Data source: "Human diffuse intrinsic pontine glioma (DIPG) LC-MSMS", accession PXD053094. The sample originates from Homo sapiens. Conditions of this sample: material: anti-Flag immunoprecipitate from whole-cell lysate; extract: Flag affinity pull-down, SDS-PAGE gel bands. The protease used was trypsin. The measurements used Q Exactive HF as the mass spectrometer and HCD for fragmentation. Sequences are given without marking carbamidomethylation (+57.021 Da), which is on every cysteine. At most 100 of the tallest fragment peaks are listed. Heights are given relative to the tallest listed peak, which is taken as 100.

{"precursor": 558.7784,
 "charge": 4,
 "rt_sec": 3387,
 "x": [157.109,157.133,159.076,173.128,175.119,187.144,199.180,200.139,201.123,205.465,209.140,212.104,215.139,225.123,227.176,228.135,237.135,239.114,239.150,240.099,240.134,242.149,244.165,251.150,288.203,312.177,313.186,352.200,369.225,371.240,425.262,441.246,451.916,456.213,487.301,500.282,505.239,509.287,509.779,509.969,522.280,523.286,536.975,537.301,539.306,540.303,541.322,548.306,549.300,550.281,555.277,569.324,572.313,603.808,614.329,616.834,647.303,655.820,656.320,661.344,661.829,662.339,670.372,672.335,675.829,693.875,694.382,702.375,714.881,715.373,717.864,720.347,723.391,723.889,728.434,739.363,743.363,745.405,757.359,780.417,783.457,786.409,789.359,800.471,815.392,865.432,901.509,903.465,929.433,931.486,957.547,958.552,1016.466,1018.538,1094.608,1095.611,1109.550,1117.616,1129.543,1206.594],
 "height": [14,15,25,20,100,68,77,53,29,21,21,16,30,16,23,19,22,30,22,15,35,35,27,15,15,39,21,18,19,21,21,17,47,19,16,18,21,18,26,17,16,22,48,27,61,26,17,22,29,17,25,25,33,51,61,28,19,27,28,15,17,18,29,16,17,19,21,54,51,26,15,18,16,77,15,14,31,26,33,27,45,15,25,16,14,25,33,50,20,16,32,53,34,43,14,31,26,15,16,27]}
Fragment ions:
y1	175.119
y4	539.306
y5	702.375
y9++	603.808
y2	312.177
b2-NH3	240.134
b5	572.313
b13-NH3++	757.359
b7-NH3	743.363
y9	1206.594
y8	1109.550
y8++	555.277
y6	865.432
b2-H2O	239.150
b9-NH3++	505.239
y3	425.262
y15-NH3++	929.433
b4-NH3	456.213
b12-NH3++	675.829
y4-NH3	522.280
y10++	672.335
y1-H2O	157.109
Top hit: QKTDVSTEHPPFYYNIHR, 0.99
Chemical formula: C101H146N28O30; Calculated mass: 2231.0760 Da; Precursor error: +3.8 ppm; Protein match: tRNA (guanine(27)-N(2))-dimethyltransferase (TRMT1L, Q7Z2T5); Protein positions: 623-640; Observed mass: 2231.084 Da; Residues the ladder does not order: Q1-V5, S6-E8, P11-F12